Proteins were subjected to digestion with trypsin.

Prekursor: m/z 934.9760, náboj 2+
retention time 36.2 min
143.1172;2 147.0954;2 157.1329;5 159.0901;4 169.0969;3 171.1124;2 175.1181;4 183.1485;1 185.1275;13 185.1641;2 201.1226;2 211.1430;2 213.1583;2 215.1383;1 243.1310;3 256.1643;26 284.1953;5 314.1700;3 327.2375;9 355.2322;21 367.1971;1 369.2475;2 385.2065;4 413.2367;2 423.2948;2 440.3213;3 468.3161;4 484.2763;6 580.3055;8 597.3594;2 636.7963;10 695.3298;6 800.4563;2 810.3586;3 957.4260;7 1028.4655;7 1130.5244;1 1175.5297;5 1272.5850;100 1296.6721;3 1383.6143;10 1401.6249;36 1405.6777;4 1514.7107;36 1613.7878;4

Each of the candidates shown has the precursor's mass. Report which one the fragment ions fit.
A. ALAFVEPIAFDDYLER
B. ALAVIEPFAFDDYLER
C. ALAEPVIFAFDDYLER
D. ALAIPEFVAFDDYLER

B = ALAVIEPFAFDDYLER.

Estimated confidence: confident
Annotation: y1 175.12; y4 580.31; y5 695.33; y6 810.36; y7 957.43; y8 1028.47; y9 1175.53; y10 1272.59; y10(2+) 636.80; y11 1401.62; y12 1514.71; y13 1613.79; b2 185.13; b3 256.16; b4 355.23; b5 468.32; b6 597.36; y11-H2O 1383.61; a2 157.13; a4 327.24; a5 440.32; AV-CO internal 143.12; AV internal 171.11; VI-CO internal 185.16; VI internal 213.16; IE-CO internal 215.14; IE internal 243.13; LAV internal 284.20; AVIE internal 413.24